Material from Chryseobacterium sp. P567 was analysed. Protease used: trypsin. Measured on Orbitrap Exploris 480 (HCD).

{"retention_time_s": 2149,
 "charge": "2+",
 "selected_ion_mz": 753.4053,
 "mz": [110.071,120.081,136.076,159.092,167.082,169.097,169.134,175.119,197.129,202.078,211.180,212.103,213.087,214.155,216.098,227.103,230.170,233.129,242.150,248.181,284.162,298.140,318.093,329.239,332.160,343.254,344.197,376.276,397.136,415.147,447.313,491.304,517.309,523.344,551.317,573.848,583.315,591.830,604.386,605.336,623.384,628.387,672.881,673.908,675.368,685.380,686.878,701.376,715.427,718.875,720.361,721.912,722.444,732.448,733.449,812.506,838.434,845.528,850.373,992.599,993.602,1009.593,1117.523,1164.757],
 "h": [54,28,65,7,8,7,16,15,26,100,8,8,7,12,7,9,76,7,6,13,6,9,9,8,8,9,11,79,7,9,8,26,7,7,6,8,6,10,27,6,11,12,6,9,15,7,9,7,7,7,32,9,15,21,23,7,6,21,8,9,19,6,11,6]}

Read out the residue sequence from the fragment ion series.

The precursor ion at m/z 753.4053 carries charge 2+, so its neutral mass is 1504.796 Da.

The y series goes from the C-terminus, and its starting value is water plus a proton (19.018):
y1 376.276: +357.258 = K(+229.16)
y2 491.304: +115.028 = D
y3 604.386: +113.082 = L/I
y4 732.448: +128.062 = Q
y5 845.528: +113.080 = L/I
y6 992.599: +147.071 = F
What remains between the final y ion and the whole peptide (MH+)? 513.20 = a gap, not read here

b series (read from the N-terminus; start 1.007, a proton):
b 318.093: +317.086 = a gap, not read here
b 415.147: +97.054 = P

Joining the ladders at b 415.147 and y 992.599: 99.06 = V

The steps fix {317.086}PVFLQLDK[TMT6plex], where a mass stands for residues that they leave open. L = Leu or Ile.

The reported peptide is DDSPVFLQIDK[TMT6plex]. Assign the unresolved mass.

- DDS: calculated 317.086, observed 317.086
The peptide's calculated mass is 1504.798 Da.

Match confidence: very strong
Labelled peaks: 376.276: y1, 491.304: y2, 604.386: y3, 732.448: y4, 845.528: y5, 992.599: y6, 318.093: b3, 415.147: b4, 715.427: y4-17, 397.136: b4-18, 284.162: internal-SPV, 344.197: internal-PVF, 120.081: F immonium, 230.170: intact tag